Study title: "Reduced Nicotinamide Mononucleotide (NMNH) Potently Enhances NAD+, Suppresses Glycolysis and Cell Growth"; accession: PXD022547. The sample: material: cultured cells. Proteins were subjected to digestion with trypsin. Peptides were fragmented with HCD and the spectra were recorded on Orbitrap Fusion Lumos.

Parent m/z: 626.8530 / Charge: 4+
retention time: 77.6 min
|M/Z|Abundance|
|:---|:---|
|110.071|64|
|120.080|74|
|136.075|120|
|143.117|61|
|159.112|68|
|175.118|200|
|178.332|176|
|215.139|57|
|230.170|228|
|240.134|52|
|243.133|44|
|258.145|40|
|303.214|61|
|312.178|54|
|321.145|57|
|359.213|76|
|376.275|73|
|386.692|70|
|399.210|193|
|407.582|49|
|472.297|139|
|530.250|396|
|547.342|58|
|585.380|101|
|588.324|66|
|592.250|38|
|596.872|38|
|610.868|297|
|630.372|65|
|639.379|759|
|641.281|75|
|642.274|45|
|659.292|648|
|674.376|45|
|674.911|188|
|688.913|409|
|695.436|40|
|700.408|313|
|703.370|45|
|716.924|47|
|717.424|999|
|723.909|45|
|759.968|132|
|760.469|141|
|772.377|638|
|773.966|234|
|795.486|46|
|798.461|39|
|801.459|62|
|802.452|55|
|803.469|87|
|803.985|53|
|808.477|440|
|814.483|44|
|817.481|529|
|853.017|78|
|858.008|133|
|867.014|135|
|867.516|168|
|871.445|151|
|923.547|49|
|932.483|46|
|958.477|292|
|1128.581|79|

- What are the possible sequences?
  [+229.1629]-ELLDYK[+229.1629]GVGISVLEMSHR, firm, 99%

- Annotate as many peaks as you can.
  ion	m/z
y1	175.118
y2	312.178
y3	399.210
y4	530.250
y5	659.292
y6	772.377
y6^2	386.692
y7	871.445
y8	958.477
y10	1128.581
b1	359.213
b2	472.297
b3	585.380
b4	700.408
b6^2	610.868
b7^2	639.379
b8^2	688.913
b9^2	717.424
b10^2	773.966
b11^2	817.481
b12^2	867.014
y5-H2O	641.281
y5-H2O^2	321.145
b7-H2O^2	630.372
b11-H2O^2	808.477
b12-H2O^2	858.008
int. LE-CO	215.139
int. GIS-H2O	240.134
int. LE	243.133
int. GIS	258.145
Imm-H	110.071
Imm-Y	136.075
cleaved tag	230.170
b12^2 iso1	867.516

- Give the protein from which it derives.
  Phosphoserine aminotransferase (PSAT1, Q9Y617), residues 28 to 45.

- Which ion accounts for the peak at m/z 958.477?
  m/z: 958.477 | Ion: y8 | Description: the last 8 residues (SVLEMSHR), charge 1+

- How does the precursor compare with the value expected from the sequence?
  The deviation from the calculated m/z of 626.8541 is -1.8 ppm.

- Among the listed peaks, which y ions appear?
  y1, y2, y3, y4, y5, y6, y7, y8 and y10.